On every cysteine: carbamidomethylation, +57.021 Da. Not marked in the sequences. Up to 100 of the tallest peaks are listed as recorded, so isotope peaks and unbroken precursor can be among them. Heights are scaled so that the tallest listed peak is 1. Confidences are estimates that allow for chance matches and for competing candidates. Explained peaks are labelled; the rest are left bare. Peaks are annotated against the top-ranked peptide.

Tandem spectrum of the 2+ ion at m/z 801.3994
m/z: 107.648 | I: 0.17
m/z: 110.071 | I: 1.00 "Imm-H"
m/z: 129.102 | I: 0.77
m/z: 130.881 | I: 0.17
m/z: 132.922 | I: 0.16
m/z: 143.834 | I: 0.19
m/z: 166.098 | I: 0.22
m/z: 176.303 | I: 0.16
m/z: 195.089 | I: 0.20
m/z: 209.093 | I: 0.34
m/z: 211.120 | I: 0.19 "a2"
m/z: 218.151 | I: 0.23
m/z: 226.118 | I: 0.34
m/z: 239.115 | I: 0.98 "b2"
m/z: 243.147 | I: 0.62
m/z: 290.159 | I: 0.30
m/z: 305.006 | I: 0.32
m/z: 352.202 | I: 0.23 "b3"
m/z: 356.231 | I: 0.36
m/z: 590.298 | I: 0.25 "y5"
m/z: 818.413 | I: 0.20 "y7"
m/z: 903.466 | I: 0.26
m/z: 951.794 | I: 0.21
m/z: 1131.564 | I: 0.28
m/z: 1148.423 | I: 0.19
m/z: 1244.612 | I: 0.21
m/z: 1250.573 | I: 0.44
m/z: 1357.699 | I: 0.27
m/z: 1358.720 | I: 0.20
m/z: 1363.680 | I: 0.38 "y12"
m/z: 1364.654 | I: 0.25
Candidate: HTIFGEVIDAESQR (prob. 0.90)
Modified residues: none
Molecular formula: C69H108N20O24
Theoretical neutral mass: 1600.7845 Da
Precursor mass error: -0.2 ppm
Cleavages seen: 4 of 13
Protein match: Peptidyl-prolyl cis-trans isomerase A (ppiA, P9WHW3)
Precursor neutral mass: 1600.784 Da

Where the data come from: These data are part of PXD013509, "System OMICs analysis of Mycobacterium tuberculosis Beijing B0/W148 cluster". Organism of origin: Mycobacterium tuberculosis. Experimental condition: material: cells; medium: Middlebrook 7H9 with OADC; extract: whole-cell lysate, in-gel trypsin digest. The digesting enzyme was trypsin. MS used: Q Exactive.